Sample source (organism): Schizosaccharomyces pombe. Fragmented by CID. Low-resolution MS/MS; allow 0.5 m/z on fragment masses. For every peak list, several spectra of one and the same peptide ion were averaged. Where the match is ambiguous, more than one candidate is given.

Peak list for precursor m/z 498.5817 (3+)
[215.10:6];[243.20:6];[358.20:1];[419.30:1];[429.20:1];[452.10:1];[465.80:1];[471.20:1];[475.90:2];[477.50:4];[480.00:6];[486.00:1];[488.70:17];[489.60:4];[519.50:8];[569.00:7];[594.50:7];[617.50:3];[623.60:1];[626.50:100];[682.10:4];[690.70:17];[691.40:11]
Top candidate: LEDVSITHM(ox)TFGK
Match confidence: high
Modifications: oxidation on M9; Calculated monoisotopic mass: 1492.7232 Da; Protein's organism: Schizosaccharomyces pombe
Explained peaks:
  215.10 a2
  243.20 b2
  519.50 y9^2+
  569.00 y10^2+
  617.50 y11-H2O^2+
  626.50 y11^2+
  682.10 y12-H2O^2+
  690.70 y12^2+